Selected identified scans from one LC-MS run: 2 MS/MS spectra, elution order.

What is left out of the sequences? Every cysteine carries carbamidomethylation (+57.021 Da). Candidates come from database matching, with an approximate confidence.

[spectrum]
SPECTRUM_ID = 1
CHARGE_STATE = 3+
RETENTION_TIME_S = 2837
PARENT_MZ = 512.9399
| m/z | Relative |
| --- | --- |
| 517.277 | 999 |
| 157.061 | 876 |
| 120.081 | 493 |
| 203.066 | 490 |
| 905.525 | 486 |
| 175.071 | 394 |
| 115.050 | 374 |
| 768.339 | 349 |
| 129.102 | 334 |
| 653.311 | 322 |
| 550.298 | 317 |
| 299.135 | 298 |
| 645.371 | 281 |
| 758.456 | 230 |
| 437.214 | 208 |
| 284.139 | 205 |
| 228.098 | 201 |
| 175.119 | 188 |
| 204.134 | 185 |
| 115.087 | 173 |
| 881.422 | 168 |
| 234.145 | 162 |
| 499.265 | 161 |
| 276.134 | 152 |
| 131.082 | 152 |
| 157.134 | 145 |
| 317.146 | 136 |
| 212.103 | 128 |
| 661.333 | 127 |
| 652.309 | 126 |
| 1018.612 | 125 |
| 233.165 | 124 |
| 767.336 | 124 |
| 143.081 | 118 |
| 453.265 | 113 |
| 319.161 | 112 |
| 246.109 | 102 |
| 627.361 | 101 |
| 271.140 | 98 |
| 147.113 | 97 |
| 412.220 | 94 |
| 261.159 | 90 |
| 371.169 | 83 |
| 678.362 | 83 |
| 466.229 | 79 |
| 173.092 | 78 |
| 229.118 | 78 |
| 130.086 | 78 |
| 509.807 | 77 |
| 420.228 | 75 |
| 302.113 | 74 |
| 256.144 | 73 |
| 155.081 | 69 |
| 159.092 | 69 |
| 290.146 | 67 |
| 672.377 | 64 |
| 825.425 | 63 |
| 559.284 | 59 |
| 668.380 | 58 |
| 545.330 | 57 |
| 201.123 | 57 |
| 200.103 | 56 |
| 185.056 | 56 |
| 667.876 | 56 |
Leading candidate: SDSGTAIFLKPWSK
Estimated confidence: near certain
Close rivals: none found
Error: -0.3 ppm
Peaks accounted for: immonium F 120.081, y1-H2O 129.102, y1-NH3 130.086, y1 147.113, internal TA-H2O 155.081, immonium W 159.092, internal TA 173.092, a2 175.071, b2-H2O 185.056, b2 203.066, internal SGT-H2O 228.098, internal IF-CO 233.165, y2 234.145, internal SGT 246.109, internal PW-CO 256.144, internal IF 261.159, internal PW 284.139, internal SGTA 317.146, internal PWS 371.169, y3 420.228, y7^2 453.265, y4-H2O 499.265, y8^2 509.807, y4 517.277, y9^2 545.330, b11-H2O^2 550.298, y5-H2O 627.361, y5 645.371, y12^2 667.876, y12^2 M+1 668.380, y6 758.456, y7 905.525, y8 1018.612

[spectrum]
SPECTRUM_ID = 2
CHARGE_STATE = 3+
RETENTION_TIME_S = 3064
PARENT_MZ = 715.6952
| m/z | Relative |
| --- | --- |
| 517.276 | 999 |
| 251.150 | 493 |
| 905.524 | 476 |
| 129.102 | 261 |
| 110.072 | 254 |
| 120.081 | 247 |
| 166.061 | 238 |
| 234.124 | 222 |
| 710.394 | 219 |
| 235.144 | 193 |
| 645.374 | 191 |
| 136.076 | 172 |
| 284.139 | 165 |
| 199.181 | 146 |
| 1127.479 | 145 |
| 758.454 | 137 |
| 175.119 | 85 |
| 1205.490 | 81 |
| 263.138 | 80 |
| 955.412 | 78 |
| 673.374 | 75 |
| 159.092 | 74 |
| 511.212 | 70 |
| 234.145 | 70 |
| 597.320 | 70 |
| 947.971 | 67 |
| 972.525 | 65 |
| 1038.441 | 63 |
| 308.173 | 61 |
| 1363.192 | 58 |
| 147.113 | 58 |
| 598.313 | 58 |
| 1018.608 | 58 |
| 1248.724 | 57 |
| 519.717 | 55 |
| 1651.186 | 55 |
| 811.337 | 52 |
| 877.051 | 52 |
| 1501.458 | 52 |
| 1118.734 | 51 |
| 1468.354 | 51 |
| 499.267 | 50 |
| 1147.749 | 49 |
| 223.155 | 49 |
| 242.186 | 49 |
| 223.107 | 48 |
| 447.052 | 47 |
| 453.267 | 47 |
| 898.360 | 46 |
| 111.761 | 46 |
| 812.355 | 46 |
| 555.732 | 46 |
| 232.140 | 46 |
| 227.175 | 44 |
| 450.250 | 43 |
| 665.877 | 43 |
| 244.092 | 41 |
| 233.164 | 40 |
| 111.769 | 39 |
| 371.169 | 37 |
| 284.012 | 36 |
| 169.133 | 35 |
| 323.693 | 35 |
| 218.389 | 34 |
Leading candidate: IHGWDSDSGTAIFLKPWSK
Estimated confidence: near certain
Close rivals: none found
Error: -2.5 ppm
Peaks accounted for: immonium H 110.072, immonium F 120.081, y1-H2O 129.102, y1 147.113, immonium W 159.092, a2 223.155, y2 234.145, internal LK 242.186, b2 251.150, internal PW 284.139, b3 308.173, internal PWS 371.169, y7^2 453.267, y4-H2O 499.267, y4 517.276, b10-H2O^2 519.717, y5 645.374, y6 758.454, b7 811.337, b8 898.360, y7 905.524, y17^2 947.971, y8 1018.608, b11 1127.479

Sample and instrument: This sample is of Homo sapiens origin. The peptide ions were fragmented by HCD.